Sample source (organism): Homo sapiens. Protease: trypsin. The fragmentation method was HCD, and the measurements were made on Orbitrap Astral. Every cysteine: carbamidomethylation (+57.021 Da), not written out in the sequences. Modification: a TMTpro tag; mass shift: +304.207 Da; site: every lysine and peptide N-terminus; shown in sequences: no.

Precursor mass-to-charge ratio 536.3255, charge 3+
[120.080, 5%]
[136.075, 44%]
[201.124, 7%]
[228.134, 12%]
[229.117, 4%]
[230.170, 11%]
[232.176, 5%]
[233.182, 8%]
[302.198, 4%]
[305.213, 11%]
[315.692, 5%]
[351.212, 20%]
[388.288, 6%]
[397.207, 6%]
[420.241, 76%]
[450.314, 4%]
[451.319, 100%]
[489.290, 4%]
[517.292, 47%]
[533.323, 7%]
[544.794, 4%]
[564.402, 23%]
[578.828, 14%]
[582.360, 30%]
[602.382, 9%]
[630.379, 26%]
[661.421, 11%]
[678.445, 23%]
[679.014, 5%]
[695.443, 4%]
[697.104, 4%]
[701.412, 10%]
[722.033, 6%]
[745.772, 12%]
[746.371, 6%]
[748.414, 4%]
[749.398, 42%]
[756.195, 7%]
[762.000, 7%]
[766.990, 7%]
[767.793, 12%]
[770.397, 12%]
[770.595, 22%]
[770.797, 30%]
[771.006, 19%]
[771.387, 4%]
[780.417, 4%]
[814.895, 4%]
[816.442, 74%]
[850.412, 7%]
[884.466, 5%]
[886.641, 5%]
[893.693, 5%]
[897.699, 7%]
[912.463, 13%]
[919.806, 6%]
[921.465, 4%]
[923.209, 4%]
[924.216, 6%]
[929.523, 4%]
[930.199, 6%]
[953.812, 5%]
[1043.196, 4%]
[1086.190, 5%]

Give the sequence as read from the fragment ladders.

At charge 3+, a precursor m/z of 536.3255 gives a neutral mass of 1605.955 Da.

The y series is read from the C-terminus and starts from water plus a proton (19.018):
y1 451.319: +432.301 = K(+304.21)
y2 564.402: +113.083 = L/I
y3 678.445: +114.043 = N
Delta (MH+ - last y): 928.52 = an open gap

b fragments, read from the N-terminus, starting with one proton (1.007):
b1 420.241: +419.234 = D with the terminal +304.21
b2 517.292: +97.051 = P
b3 630.379: +113.087 = L/I
b4 701.412: +71.033 = A
b5 816.442: +115.030 = D
b6 929.523: +113.081 = L/I
Delta mass, final b ion to full peptide (MH+ minus water): 659.43 = an open gap

The spectrum matches DPLADLNIK, whose calculated mass is 1605.959 Da. The masses do not tell L from I, so that choice is not read from the ladders.

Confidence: almost certain, 99%
Annotation:
451.319	y1
420.241	b1
816.442	b5
517.292	b2
630.379	b3
678.445	y3
564.402	y2
228.134	int LN
661.421	y3-NH3
305.213	tag ion
701.412	b4
602.382	a3
201.124	int DL-CO
397.207	int PLAD
929.523	b6
229.117	int DL